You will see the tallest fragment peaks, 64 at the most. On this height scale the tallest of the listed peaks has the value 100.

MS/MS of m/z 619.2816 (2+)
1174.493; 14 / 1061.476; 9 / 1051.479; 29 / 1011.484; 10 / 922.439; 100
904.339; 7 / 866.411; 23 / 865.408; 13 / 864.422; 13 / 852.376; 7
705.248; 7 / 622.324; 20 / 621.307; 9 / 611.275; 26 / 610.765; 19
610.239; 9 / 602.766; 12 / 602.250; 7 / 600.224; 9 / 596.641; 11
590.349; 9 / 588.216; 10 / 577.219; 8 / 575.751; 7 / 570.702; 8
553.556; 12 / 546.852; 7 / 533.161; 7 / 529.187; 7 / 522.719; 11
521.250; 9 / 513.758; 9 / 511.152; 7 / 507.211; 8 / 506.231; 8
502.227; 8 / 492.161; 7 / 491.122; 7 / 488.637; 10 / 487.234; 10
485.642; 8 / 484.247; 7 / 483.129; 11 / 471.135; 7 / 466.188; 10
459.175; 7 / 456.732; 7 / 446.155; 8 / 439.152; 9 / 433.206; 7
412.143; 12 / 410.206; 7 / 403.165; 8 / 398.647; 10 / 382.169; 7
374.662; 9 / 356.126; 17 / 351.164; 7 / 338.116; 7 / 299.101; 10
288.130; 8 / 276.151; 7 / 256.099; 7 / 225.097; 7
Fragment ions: 622.324 y5+; 865.408 y8+; 433.206 y8++; 922.439 y9+; 1051.479 y10+; 288.130 a2+; 610.765 prec-NH3++
Assignment: WEGGGEYNVAR
P(correct): 75%
Close rivals: n/a
Neutral mass: 1236.549 Da

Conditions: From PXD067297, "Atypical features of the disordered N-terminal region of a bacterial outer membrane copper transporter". This one is from Caulobacter vibrioides NA1000. Experimental condition: strain: NA1000; medium: PYE. Peptides were generated by digestion with trypsin. Note that the instrument was timsTOF Pro.